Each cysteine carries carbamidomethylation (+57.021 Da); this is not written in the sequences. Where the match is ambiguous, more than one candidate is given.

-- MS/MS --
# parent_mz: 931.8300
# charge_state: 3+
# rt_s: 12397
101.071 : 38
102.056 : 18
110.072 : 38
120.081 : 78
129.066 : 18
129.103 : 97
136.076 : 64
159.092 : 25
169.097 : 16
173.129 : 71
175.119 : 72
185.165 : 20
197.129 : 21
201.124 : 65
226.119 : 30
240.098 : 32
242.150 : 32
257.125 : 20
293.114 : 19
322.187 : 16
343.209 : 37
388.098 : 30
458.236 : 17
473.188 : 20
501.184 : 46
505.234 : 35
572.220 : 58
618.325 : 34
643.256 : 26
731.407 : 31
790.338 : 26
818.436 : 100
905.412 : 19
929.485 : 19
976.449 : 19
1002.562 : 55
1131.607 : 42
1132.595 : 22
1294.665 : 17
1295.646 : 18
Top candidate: TVLQEKTESLIQQYEAISLLNSER at M+1 (prob. 0.90)
PTMs: none
Monoisotopic mass: 2791.4604 Da
Bonds covered: 10 of 23
Protein: Microtubule-actin cross-linking factor 1, isoforms 6/7 (MACF1, O94854)
Measured neutral mass: 2792.468 Da (M+1 peak)
Residues the ladder does not order: T1-V2, L3-E8, S9-Q13, A16-I17, N21-E23
Fragment assignments:
101.071	Imm-Q
102.056	Imm-E
136.076	Imm-Y
173.129	a2
175.119	y1
201.124	b2
242.150	internal LQ
257.125	internal QQ
293.114	internal YE
505.234	y4
618.325	y5
731.407	y6
818.436	y7
929.485	b8
1002.562	y9
1131.607	y10
1294.665	y11

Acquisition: The sample material stems from Homo sapiens. Conditions of this sample: material: peripheral blood mononuclear cells; treatment: inflammatory stimulation plus dexamethasone; extract: nuclear proteins; method: Q Exactive LC-MS/MS. The proteins underwent trypsin digestion. The data were collected using HCD fragmentation.